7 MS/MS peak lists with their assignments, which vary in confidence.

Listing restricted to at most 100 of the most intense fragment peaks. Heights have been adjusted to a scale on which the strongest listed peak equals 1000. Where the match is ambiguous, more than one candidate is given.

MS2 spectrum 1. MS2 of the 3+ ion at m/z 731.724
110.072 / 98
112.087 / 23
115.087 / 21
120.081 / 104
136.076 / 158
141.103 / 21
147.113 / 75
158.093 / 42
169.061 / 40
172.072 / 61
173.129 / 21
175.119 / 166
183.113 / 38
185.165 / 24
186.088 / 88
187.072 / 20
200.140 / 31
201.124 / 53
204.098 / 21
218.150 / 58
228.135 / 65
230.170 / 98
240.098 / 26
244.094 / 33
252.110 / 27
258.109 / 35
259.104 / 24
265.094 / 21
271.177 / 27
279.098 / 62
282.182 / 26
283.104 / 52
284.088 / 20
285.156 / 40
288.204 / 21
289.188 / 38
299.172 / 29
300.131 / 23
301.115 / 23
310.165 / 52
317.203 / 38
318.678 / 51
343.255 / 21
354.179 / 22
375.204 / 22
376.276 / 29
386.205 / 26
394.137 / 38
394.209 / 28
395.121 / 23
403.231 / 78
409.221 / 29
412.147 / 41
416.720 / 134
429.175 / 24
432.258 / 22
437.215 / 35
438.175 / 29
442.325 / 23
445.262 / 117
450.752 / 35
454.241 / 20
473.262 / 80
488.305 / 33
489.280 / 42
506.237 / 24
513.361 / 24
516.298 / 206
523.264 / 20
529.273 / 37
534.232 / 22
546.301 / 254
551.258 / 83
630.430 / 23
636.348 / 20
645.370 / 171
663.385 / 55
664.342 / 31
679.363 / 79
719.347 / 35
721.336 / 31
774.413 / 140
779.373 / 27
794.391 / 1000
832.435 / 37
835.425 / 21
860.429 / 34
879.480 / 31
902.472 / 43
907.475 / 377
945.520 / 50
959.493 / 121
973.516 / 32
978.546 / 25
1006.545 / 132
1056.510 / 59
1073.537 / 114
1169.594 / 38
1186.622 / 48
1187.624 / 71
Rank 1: [TMT6plex]-SQAYDLVLNGQEVGGGSIR selected as M+1
Est. probability: 99%
Other contenders: -
Modified residues: a TMT 6/10/11-plex tag on the N-terminus
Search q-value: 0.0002
Residues the ladder does not order: G16-S17
Assignments: 112.087 = R-NH3 immonium; 136.076 = Y immonium; 158.093 = y1-NH3; 172.072 = int(NG); 173.129 = int(SI-CO); 175.119 = y1; 183.113 = int(SI-H2O); 186.088 = int(GQ); 200.140 = int(LN-CO); 201.124 = int(SI); 228.135 = int(LN); 230.170 = cleaved tag; 240.098 = int(QE-H2O); 258.109 = int(QE); 259.104 = int(GGGS); 271.177 = y2-NH3; 279.098 = int(YD); 285.156 = int(LNG); 288.204 = y2; 300.131 = int(NGQ); 317.203 = b1; 429.175 = int(NGQE); 432.258 = y4; 445.262 = b2; 488.305 = a3; 489.280 = y5; 516.298 = b3; 529.273 = y6-NH3; 546.301 = y6; 645.370 = y7; 679.363 = b4; 774.413 = y8; 794.391 = b5; 879.480 = a6; 902.472 = y9; 907.475 = b6; 959.493 = y10; 978.546 = a7; 1006.545 = b7; 1056.510 = y11-NH3; 1073.537 = y11; 1169.594 = y12-NH3; 1186.622 = y12; 1187.624 = y12 iso1

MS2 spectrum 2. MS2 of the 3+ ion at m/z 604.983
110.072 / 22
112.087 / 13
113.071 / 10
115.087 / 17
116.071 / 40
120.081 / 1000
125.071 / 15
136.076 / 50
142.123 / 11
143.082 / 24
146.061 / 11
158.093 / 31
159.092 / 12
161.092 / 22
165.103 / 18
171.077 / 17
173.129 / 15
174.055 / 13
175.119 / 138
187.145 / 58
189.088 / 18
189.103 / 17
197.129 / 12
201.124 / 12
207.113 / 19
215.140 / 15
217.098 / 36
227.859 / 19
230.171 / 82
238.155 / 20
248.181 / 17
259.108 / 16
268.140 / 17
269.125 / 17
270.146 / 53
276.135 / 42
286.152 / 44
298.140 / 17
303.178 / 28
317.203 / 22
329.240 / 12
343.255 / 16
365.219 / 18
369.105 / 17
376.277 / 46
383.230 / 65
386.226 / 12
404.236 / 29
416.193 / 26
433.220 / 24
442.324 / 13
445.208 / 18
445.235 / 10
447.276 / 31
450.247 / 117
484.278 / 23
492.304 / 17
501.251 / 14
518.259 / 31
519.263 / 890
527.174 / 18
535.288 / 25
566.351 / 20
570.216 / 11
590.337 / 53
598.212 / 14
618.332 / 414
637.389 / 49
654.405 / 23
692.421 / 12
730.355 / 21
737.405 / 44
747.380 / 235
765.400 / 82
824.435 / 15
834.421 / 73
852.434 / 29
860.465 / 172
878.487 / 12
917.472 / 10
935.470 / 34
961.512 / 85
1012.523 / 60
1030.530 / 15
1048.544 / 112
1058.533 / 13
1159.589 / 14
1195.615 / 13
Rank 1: [TMT6plex]-SSDVFSTID[Dehydrated]SIFQR
Est. probability: 80%
Other contenders: [TMT6plex]-SSDVFSTIDS[Dehydrated]IFQR (prob. 10%)
Too few site-determining ions to place the modification firmly.
Assignments for the leading candidate: 112.087 = R-NH3 immonium; 120.081 = F immonium; 158.093 = y1-NH3; 161.092 = int(ST-CO); 171.077 = int(ST-H2O); 173.129 = int(SI-CO); 175.119 = y1; 187.145 = int(TI-CO); 189.088 = int(ST); 197.129 = int(TI-H2O); 201.124 = int(SI); 215.140 = int(TI); 230.171 = cleaved tag; 276.135 = int(FQ); 286.152 = y2-NH3; 298.140 = int(ID[Dehydrated]S); 303.178 = y2; 317.203 = b1; 386.226 = b2-H2O; 404.236 = b2; 433.220 = y3-NH3; 445.208 = int(D[Dehydrated]SIF); 450.247 = y3; 501.251 = b3-H2O; 519.263 = b3; 590.337 = a4; 618.332 = b4; 730.355 = y6-NH3; 737.405 = a5; 747.380 = y6; 765.400 = b5; 824.435 = a6; 834.421 = b6-H2O; 852.434 = b6; 860.465 = y7; 935.470 = b7-H2O; 961.512 = y8; 1030.530 = y9-H2O; 1048.544 = y9; 1195.615 = y10

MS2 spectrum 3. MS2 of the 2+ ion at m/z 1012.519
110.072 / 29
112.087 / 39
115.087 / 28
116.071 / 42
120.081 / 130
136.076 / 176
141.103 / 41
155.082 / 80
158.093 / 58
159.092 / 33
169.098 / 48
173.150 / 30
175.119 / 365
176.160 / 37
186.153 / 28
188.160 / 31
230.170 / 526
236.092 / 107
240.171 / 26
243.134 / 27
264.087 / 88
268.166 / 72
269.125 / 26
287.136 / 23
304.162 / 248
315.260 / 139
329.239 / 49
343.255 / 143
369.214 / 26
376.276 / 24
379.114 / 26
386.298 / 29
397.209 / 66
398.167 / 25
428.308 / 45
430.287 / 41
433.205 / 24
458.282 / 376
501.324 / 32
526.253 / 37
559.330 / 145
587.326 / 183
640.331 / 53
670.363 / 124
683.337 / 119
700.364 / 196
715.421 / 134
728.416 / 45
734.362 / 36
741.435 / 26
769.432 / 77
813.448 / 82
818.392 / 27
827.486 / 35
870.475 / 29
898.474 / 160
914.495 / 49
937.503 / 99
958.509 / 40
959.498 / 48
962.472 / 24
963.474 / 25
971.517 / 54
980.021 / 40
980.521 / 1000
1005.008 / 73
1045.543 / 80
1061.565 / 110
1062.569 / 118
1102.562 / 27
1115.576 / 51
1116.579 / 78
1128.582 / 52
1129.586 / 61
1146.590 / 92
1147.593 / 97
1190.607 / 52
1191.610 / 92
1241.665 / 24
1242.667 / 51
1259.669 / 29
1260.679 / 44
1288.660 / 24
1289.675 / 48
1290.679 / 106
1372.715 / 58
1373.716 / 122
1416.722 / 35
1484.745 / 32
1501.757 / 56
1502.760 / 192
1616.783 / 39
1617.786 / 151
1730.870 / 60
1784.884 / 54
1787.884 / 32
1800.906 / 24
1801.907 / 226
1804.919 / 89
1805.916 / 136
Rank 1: [TMT6plex]-LDEM[Oxidation]VEFTLPGLEER selected as M+1
Est. probability: 99%
Other contenders: -
Modified residues: a TMT 6/10/11-plex tag on the N-terminus and oxidation on M4
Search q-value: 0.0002
Residues the ladder does not order: P10-L12
Assignments: 112.087 = R-NH3 immonium; 120.081 = F immonium; 158.093 = y1-NH3; 175.119 = y1; 230.170 = cleaved tag; 268.166 = int(LPG); 287.136 = y2-NH3; 304.162 = y2; 315.260 = a1; 343.255 = b1; 369.214 = int(TLPG); 397.209 = int(PGLE); 430.287 = a2; 433.205 = y3; 458.282 = b2; 526.253 = int(PGLEE); 559.330 = a3; 587.326 = b3; 670.363 = b4-CH4SO; 683.337 = y6-NH3; 700.364 = y6; 734.362 = b4; 769.432 = b5-CH4SO; 813.448 = y7; 898.474 = b6-CH4SO; 914.495 = y8; 962.472 = b6; 963.474 = b6 iso1; 980.021 = prec-CH4SO++; 980.521 = prec-CH4SO++ iso1; 1045.543 = b7-CH4SO; 1061.565 = y9; 1062.569 = y9 iso1; 1146.590 = b8-CH4SO; 1147.593 = b8-CH4SO iso1; 1190.607 = y10; 1191.610 = y10 iso1; 1259.669 = b9-CH4SO; 1260.679 = b9-CH4SO iso1; 1289.675 = y11; 1290.679 = y11 iso1; 1372.715 = y12-CH4SO; 1373.716 = y12-CH4SO iso1; 1501.757 = y13-CH4SO; 1502.760 = y13-CH4SO iso1; 1616.783 = y14-CH4SO; 1617.786 = y14-CH4SO iso1

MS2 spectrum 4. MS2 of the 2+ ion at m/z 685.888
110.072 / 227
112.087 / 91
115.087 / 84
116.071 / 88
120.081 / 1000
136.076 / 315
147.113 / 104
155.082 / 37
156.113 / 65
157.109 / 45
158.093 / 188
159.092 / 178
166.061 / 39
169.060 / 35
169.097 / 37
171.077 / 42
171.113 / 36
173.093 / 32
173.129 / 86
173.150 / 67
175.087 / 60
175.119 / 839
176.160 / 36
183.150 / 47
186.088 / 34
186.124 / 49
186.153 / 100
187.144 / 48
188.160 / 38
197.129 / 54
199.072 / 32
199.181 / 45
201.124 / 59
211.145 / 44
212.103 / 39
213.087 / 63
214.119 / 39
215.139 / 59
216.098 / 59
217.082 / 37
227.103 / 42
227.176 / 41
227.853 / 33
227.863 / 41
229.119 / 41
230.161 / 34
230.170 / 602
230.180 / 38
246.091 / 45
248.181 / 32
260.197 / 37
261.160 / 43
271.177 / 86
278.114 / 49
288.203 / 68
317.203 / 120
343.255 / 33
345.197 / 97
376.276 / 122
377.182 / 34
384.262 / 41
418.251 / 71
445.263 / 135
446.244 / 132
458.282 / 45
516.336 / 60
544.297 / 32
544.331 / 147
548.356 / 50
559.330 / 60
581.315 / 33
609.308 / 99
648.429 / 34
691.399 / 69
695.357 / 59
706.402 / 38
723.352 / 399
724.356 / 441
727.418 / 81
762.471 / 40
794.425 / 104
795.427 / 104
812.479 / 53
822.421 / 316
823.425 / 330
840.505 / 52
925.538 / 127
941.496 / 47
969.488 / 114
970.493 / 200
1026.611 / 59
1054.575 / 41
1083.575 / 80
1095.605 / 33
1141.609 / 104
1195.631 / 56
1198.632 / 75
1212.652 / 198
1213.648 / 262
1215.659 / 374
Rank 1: [TMT6plex]-SEYNVFLLR selected as M+1
Est. probability: 99%
Other contenders: -
Modified residues: a TMT 6/10/11-plex tag on the N-terminus
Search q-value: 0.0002
Residues the ladder does not order: none
Assignments: 112.087 = R-NH3 immonium; 120.081 = F immonium; 136.076 = Y immonium; 157.109 = y1-H2O; 158.093 = y1-NH3; 175.119 = y1; 230.170 = cleaved tag; 271.177 = y2-NH3; 288.203 = y2; 317.203 = b1; 377.182 = int(YNV); 384.262 = y3-NH3; 418.251 = a2; 446.244 = b2; 548.356 = y4; 581.315 = a3; 609.308 = b3; 695.357 = a4; 723.352 = b4; 724.356 = b4 iso1; 794.425 = a5; 795.427 = a5 iso1; 822.421 = b5; 823.425 = b5 iso1; 941.496 = a6; 969.488 = b6; 970.493 = b6 iso1

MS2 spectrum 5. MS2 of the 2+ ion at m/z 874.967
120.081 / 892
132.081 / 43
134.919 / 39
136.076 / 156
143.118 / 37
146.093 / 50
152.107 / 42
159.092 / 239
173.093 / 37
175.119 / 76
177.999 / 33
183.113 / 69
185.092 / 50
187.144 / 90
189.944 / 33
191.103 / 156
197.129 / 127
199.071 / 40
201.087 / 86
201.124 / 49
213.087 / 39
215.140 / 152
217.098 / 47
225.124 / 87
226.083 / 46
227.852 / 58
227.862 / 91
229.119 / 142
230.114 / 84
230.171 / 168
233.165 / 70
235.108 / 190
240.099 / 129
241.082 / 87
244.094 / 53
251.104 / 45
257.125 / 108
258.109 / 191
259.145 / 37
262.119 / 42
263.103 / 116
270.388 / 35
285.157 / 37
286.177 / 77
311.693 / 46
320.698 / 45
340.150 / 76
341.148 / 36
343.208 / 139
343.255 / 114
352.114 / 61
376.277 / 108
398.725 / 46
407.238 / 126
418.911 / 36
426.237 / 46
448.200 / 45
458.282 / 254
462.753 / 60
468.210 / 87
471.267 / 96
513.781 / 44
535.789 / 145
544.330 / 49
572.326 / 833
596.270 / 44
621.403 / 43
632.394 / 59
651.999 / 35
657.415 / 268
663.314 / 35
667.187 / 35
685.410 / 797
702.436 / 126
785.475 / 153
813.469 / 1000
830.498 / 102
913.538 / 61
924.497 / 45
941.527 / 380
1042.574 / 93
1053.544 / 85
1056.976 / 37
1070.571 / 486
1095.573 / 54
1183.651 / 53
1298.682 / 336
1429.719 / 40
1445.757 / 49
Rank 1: [TMT6plex]-LDNLQQEIDFLTA
Est. probability: 99%
Other contenders: -
Modified residues: a TMT 6/10/11-plex tag on the N-terminus
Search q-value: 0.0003
Residues the ladder does not order: T12-A13
Assignments: 120.081 = F immonium; 173.093 = y2-H2O; 187.144 = int(LT-CO); 191.103 = y2; 197.129 = int(LT-H2O); 201.124 = int(ID-CO); 215.140 = int(LT); 229.119 = int(ID); 230.114 = int(QE-CO); 230.171 = cleaved tag; 235.108 = int(DF-CO); 240.099 = int(QE-H2O); 257.125 = int(QQ); 258.109 = int(QE); 263.103 = int(DF); 286.177 = y3-H2O; 343.255 = b1; 458.282 = b2; 544.330 = a3; 572.326 = b3; 657.415 = a4; 685.410 = b4; 785.475 = a5; 813.469 = b5; 913.538 = a6; 924.497 = b6-NH3; 941.527 = b6; 1042.574 = a7; 1053.544 = b7-NH3; 1070.571 = b7; 1183.651 = b8; 1298.682 = b9; 1445.757 = b10

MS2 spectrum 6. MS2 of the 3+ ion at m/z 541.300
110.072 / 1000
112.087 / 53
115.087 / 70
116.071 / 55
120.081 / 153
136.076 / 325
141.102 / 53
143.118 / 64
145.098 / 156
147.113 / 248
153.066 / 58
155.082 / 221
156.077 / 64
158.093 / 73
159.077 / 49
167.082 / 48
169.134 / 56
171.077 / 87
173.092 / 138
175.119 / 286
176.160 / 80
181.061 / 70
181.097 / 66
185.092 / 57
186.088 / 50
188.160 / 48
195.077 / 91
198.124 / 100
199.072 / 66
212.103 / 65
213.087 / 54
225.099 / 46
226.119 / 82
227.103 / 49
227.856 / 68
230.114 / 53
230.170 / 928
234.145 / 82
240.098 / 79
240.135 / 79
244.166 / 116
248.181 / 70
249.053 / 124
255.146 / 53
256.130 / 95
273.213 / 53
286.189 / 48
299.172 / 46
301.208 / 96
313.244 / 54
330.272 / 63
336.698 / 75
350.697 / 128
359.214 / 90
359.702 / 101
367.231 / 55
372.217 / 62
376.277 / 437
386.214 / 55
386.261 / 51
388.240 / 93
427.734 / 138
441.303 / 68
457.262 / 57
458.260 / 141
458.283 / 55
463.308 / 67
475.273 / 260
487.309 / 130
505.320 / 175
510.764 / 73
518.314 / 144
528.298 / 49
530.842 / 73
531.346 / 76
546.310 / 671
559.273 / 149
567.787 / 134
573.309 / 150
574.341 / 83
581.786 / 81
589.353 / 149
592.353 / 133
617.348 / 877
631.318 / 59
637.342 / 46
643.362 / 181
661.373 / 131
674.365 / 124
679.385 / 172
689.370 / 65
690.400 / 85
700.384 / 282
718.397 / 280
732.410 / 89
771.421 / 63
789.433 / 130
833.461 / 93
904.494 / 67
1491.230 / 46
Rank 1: unknown

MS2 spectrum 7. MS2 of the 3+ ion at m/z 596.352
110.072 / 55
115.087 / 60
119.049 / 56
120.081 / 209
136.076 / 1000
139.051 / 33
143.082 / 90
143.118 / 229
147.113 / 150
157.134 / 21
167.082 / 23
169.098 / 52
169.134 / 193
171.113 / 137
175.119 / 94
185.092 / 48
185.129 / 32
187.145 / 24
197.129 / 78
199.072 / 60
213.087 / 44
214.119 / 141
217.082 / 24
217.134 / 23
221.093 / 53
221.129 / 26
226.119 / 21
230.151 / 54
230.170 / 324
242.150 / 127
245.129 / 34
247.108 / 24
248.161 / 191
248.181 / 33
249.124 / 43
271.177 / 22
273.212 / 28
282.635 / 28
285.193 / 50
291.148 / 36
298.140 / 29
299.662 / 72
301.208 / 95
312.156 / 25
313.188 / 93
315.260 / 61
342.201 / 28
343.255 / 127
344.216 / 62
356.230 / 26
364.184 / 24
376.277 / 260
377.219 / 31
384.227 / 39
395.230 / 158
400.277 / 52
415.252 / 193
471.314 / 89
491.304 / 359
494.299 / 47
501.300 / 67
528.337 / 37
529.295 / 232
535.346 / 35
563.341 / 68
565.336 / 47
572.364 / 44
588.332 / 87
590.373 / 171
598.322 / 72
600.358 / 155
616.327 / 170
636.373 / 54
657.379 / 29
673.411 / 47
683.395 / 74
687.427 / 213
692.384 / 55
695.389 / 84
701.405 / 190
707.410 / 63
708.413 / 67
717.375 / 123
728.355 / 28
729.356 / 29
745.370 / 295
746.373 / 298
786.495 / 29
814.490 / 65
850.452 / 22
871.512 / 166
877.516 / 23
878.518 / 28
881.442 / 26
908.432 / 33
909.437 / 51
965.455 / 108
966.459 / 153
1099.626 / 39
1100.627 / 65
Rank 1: [TMT6plex]-IQETLGLDPVDK[TMT6plex] selected as M+1
Est. probability: 99%
Other contenders: -
Modified residues: a TMT 6/10/11-plex tag on the N-terminus and a TMT 6/10/11-plex tag on K12
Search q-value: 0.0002
Residues the ladder does not order: L7-D8
Assignments: 230.170 = cleaved tag; 312.156 = int(DPV); 315.260 = a1; 343.255 = b1; 344.216 = y4++; 376.277 = y1; 471.314 = b2; 491.304 = y2; 572.364 = a3; 590.373 = y3; 600.358 = b3; 673.411 = a4; 683.395 = b4-H2O; 687.427 = y4; 701.405 = b4; 786.495 = a5; 814.490 = b5; 871.512 = b6; 1099.626 = b8; 1100.627 = b8 iso1

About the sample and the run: Taxonomy: Drosophila melanogaster. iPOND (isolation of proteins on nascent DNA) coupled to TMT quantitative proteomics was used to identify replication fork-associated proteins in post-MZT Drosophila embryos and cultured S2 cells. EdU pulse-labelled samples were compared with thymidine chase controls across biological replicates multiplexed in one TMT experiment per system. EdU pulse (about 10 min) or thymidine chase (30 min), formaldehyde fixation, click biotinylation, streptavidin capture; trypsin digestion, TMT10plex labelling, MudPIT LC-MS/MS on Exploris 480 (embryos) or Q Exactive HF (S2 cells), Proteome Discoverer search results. Recorded for this sample: extract: iPOND streptavidin pull-down of EdU-labelled nascent chromatin; multiplexed conditions: EdU pulse and thymidine chase replicates. Proteins were subjected to digestion with trypsin. The fragments were produced by HCD.